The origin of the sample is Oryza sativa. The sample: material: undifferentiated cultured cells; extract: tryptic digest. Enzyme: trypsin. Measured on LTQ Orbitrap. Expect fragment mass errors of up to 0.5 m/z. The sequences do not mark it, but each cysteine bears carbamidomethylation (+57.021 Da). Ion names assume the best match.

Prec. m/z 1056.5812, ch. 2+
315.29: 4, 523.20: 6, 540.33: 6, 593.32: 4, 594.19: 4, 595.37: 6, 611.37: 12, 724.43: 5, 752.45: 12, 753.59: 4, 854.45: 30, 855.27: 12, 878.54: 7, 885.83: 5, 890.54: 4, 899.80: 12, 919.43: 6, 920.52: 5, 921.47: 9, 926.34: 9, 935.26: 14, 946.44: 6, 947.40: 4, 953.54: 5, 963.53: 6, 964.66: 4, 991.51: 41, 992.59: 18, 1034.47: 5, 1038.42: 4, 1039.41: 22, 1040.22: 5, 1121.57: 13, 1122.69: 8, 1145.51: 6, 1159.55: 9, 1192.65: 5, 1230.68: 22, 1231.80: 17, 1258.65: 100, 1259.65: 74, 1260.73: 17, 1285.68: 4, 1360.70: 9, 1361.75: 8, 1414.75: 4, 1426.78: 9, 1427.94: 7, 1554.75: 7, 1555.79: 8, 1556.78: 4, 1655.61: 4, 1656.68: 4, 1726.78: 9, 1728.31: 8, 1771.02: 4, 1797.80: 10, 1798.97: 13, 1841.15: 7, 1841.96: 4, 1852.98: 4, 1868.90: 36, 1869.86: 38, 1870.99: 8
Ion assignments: 315.29 is y3+; 854.45 is y9+; 953.54 is y10+; 1121.57 is y12+; 1192.65 is y13+; 1360.70 is y15+; 752.45 is b7+; 991.51 is b10+; 1159.55 is b12+; 1258.65 is b13+; 1426.78 is b15+; 1554.75 is b16+; 1726.78 is b18+; 1797.80 is b19+; 1868.90 is b20+; 935.26 is b20++; 540.33 is y6-H2O+; 595.37 is a6+; 724.43 is a7+; 963.53 is a10+; 1230.68 is a13+; 753.59 is b7+ iso1; 855.27 is y9+ iso1; 992.59 is b10+ iso1; 1122.69 is y12+ iso1; 1259.65 is b13+ iso1; 1361.75 is y15+ iso1; 1427.94 is b15+ iso1; 1555.79 is b16+ iso1; 1798.97 is b19+ iso1; 1869.86 is b20+ iso1
Candidate: LAQGPREPAAPAVPAQTAAAPK
Conf.: 99%
PTMs: none; Monoisotopic mass: 2111.1487 Da; Mass error: -0.4 ppm; Backbone bonds with an ion: 10 of 21; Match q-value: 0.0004; Order not shown by the fragments: L1-E7, P8-A9, P11-A12, P14-A15, T17-A18, P21-K22